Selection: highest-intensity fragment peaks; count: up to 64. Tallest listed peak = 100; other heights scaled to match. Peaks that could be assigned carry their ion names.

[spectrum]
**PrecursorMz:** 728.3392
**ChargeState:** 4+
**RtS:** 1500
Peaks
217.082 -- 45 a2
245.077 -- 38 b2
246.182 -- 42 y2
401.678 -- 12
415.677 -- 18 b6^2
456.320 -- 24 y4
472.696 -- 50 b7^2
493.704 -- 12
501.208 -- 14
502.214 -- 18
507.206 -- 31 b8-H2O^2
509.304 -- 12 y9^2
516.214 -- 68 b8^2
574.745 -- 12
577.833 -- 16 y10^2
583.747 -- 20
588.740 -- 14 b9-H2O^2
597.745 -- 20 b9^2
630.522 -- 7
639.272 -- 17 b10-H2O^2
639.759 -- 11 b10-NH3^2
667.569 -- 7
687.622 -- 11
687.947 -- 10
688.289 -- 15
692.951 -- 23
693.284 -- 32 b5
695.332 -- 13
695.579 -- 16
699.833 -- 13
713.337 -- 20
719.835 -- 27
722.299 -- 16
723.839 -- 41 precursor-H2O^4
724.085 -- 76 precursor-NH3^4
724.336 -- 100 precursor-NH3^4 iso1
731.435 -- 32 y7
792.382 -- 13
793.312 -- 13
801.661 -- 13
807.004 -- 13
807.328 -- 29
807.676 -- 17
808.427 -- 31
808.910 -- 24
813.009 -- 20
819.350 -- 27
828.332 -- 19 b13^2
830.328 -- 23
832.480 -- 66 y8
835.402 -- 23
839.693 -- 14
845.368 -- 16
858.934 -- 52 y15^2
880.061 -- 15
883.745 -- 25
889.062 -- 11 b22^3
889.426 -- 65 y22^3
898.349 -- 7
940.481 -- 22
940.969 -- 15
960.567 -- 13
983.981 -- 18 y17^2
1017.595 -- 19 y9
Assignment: DEYERHNSYTC(cam)EATHK(cam)TSTSPIVK
Probability correct: 65%
Next best: DEYERHNSYTC(cam)EATH(cam)KTSTSPIVK (prob. 20%)

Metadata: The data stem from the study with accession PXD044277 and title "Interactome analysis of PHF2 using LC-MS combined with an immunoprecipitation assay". Sample: Homo sapiens. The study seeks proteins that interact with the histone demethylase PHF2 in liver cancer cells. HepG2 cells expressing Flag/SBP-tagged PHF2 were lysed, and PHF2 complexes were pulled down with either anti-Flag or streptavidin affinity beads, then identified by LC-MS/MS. Experimental condition: strain: HepG2; material: cells; genotype: overexpression of Flag/SBP-tagged PHF2; extract: anti-Flag affinity pull-down; treatment: bait: Flag/SBP-PHF2. The peptides come from proteins digested with trypsin. Fragmentation: HCD; instrument: Q Exactive.